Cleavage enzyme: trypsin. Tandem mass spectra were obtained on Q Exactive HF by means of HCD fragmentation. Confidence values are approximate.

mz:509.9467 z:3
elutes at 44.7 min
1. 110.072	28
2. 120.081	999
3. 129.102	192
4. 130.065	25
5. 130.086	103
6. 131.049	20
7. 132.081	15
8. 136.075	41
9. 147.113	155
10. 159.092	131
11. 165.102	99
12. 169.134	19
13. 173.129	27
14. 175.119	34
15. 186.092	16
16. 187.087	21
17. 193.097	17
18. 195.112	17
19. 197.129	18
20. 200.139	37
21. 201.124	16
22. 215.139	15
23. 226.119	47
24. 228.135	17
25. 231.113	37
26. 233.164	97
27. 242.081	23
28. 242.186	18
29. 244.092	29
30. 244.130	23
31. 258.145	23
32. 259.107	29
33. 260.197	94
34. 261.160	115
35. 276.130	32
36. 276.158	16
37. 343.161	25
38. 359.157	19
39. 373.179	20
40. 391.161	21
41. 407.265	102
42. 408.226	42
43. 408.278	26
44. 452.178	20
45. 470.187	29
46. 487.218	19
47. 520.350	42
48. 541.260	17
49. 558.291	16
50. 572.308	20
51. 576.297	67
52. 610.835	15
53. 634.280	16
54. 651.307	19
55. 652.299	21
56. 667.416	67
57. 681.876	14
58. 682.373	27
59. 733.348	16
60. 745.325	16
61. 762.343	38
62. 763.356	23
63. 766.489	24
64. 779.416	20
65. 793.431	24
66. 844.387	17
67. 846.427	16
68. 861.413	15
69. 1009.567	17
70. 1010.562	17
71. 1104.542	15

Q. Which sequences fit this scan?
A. FQDKDQVFIFLK (confidence 99%)

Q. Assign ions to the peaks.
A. 120.081 -> imm(F), 129.102 -> y1-H2O, 130.086 -> y1-NH3, 147.113 -> y1, 200.139 -> internal-QV-CO, 228.135 -> internal-QV, 233.164 -> internal-FI-CO, 242.186 -> y2-H2O, 244.092 -> internal-QD, 244.130 -> internal-DK, 259.107 -> b2-NH3, 260.197 -> y2, 261.160 -> internal-FI, 276.130 -> b2, 343.161 -> internal-DQV, 359.157 -> internal-DKD, 391.161 -> b3, 407.265 -> y3, 408.226 -> internal-FIF, 487.218 -> internal-QDKD, 520.350 -> y4, 634.280 -> b5, 667.416 -> y5, 681.876 -> y11-H2O 2+, 682.373 -> y11-NH3 2+, 745.325 -> b6-NH3, 762.343 -> b6, 766.489 -> y6, 844.387 -> b7-NH3, 861.413 -> b7, 1009.567 -> y8, 1010.562 -> y8 M+1, 1104.542 -> b9-NH3

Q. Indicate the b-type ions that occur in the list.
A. b2, b3, b5, b6 and b7.

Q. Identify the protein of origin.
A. General transcription factor 3C polypeptide 1 (GTF3C1, Q12789), residues 986 to 997.

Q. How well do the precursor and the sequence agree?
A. Calculated m/z: 509.9450; error: +3.2 ppm.

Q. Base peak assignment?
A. The peak at m/z 120.081 comes from imm(F), that is, the immonium ion of phenylalanine.